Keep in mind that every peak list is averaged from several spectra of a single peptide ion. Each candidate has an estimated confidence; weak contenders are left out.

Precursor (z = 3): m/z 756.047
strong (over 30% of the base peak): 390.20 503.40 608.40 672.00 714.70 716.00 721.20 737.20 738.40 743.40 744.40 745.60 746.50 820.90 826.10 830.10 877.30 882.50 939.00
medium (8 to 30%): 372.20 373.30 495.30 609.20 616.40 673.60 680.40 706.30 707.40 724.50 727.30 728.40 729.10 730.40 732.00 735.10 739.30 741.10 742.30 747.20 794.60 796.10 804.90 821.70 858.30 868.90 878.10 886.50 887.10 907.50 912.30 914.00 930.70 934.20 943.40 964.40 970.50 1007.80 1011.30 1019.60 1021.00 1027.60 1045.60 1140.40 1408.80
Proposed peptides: {"AYM[Oxidation]IIEGLNEEEIELLNTR": 0.99}
Monoisotopic mass: 2265.1199 Da | Intensity explained: 42%
Peak assignments:
372.20  y3-H2O
390.20  y3
495.30  b4
503.40  y4
608.40  b5
616.40  y5
680.40  y11 2+
737.20  y12 2+
794.60  b7
826.10  b14 2+
830.10  y14 2+
882.50  b15 2+
886.50  y15 2+
907.50  b8
934.20  y16-H2O 2+
939.00  b16 2+
943.40  y16 2+
970.50  y8-NH3
1408.80  b12

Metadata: Sample source (organism): Schizosaccharomyces pombe. Peptides were fragmented with CID. Low-resolution MS/MS; allow 0.5 m/z on fragment masses.